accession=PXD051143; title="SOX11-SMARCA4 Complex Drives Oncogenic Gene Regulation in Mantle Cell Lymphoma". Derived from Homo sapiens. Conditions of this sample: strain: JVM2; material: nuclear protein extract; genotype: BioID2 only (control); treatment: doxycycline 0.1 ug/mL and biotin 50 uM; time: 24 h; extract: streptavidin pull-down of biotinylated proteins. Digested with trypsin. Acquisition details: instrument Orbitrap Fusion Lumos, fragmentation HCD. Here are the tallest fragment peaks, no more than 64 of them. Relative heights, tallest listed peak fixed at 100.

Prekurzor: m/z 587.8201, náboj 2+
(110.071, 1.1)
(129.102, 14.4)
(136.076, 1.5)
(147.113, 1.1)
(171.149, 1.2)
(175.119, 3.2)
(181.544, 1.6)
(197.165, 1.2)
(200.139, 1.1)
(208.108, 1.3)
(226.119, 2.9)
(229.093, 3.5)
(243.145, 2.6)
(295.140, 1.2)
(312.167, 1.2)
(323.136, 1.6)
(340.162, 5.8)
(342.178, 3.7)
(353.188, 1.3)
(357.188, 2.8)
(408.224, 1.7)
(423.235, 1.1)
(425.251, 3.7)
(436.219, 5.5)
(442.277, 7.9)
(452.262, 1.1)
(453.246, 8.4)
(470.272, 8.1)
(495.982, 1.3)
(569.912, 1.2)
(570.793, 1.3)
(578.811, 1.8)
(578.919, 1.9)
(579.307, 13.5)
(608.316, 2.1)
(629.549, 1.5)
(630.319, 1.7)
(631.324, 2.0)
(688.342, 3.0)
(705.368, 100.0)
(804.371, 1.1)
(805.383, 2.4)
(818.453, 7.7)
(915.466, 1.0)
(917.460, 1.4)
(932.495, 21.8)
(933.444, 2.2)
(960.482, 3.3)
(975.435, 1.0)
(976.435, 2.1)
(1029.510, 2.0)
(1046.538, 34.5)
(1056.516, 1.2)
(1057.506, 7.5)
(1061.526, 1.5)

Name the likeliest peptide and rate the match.
KNNIPANFTR (0.99)

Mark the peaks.
y6	705.368
y9	1046.538
y8	932.495
precursor-NH3^2+	579.307
b4-NH3	453.246
b4	470.272
a4	442.277
y7	818.453
b3-NH3	340.162
int NNI	342.178
int NN	229.093
y1	175.119
y6-NH3	688.342
b2-NH3	226.119
b3	357.188
b2	243.145
y5	608.316
y9-NH3	1029.510
precursor-H2O^2+	578.811
y6^2+	353.188
b4-H2O	452.262
y3	423.235
y8-NH3	915.466